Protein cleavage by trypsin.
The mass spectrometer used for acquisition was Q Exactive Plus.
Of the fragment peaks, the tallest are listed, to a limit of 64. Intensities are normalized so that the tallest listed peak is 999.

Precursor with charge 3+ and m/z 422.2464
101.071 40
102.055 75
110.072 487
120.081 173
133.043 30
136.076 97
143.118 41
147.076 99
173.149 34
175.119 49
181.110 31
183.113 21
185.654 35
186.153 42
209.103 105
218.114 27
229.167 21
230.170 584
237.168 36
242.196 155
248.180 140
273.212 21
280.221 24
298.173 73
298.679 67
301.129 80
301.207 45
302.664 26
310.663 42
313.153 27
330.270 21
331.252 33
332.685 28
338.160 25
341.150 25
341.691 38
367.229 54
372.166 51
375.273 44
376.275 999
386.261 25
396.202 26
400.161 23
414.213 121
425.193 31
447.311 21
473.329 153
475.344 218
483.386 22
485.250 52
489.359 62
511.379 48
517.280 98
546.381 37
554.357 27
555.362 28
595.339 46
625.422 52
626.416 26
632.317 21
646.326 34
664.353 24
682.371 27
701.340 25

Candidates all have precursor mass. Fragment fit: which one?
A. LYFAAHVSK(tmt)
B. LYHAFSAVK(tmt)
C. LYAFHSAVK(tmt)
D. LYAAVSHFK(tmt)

Answer: B, LYHAFSAVK(tmt). Matching the b and y ions to the spectrum gives 1 for A, 6 for B, 4 for C and 1 for D.

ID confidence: 99%
Fragment ions:
110.072	immonium H
120.081	immonium F
136.076	immonium Y
181.110	internal HA-CO
209.103	internal HA
230.170	tag ion
301.129	internal YH
372.166	internal YHA
376.275	y1+
396.202	b3-H2O+
414.213	b3+
475.344	y2+
485.250	b4+
546.381	y3+
632.317	b5+
701.340	b6-H2O+